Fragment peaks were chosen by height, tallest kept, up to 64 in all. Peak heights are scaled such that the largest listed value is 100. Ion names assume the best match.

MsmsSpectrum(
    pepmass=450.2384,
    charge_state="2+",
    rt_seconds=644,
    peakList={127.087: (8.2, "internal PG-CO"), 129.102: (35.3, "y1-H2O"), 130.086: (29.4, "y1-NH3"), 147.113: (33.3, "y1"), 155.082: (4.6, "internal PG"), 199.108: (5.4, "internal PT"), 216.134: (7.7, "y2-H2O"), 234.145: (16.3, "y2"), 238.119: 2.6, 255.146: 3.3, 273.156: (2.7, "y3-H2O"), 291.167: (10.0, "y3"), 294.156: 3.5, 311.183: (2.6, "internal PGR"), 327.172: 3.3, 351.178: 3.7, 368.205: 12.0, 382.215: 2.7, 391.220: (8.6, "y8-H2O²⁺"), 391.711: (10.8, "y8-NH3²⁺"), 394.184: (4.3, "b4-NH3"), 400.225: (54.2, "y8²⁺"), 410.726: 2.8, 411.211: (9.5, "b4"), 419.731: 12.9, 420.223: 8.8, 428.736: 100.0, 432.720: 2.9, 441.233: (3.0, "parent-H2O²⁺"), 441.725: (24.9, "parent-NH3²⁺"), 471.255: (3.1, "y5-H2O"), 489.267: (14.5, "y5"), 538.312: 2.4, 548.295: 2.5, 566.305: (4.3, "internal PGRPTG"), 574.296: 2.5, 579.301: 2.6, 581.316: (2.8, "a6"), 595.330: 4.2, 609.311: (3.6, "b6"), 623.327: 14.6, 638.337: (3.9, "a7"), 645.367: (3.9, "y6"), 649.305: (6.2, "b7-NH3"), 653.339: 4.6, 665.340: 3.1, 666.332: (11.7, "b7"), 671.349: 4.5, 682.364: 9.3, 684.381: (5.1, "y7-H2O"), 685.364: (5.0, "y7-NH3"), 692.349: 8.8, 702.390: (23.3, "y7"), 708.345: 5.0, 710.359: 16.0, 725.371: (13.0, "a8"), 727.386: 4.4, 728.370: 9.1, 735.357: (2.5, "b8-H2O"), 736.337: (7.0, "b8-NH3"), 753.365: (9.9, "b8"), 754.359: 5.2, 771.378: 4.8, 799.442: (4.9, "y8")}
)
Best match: [Carbamyl]-GPGRPTGSK - 99%
Molecular formula: C36H62N14O13 | Share of listed intensity explained: 60% | Source protein: High mobility group protein B2 (HMGB2, P26583) | Position in protein: 174-182

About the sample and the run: The sample under study is from Homo sapiens. Sample details: clinical group: histologically normal; time: adult; material: monocytes; extract: basic reversed-phase peptide fractionation; method: basic reversed-phase fractionation, LTQ Orbitrap Elite; fraction: 16. Peptides were generated by digestion with trypsin. Ion dissociation was performed by HCD.